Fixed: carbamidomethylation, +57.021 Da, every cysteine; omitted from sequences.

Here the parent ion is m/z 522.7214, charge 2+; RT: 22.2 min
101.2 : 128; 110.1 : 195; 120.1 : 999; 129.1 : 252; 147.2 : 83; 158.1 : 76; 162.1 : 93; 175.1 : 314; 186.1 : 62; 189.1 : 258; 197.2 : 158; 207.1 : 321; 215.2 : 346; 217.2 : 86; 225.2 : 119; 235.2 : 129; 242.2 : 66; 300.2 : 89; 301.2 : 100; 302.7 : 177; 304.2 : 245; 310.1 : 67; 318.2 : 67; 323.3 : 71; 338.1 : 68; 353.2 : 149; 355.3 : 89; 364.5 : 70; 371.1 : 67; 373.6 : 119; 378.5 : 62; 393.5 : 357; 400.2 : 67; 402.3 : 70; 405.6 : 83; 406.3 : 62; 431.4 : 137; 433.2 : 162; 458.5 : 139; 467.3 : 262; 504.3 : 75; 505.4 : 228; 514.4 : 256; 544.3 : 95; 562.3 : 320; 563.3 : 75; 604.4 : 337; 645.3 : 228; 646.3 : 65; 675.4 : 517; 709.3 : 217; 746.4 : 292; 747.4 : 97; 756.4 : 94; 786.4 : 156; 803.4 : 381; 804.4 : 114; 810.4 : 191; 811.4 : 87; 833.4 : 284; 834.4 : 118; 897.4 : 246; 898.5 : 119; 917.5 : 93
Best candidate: FSTM[+15.9949]EEER
Estimated confidence: near certain, 99%
Next best: none
Modified residues: oxidation on M4 | Formula: C42H65N11O18S | Mass error: +5.0 ppm | Matched intensity: 25% | Backbone bonds with an ion: 7 of 7 | Precursor neutral mass: 1043.428 Da | Order not shown by the fragments: none
Peaks accounted for: {"207.1": "a2+", "562.3": "y4+", "175.1": "y1+", "897.4": "y7+", "304.2": "y2+", "709.3": "y5+", "810.4": "y6+", "433.2": "y3+", "235.2": "b2+", "898.5": "y7+ isotope", "544.3": "y4-H2O+", "355.3": "y5++", "811.4": "y6+ isotope", "217.2": "b2-H2O+", "158.1": "y1-NH3+", "563.3": "y4+ isotope", "318.2": "b3-H2O+"}

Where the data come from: Sample from Trypanosoma brucei. Experimental condition: strain: procyclic form 29-13; material: mitochondrial extract; extract: streptavidin pulldown of biotinylated proteins; genotype: RESC6-TurboID, RESC14 RNAi. Proteolysis: trypsin. The measurements used Orbitrap Fusion Lumos as the mass spectrometer and HCD for fragmentation. The fragment scans are low resolution (about ±0.5 m/z).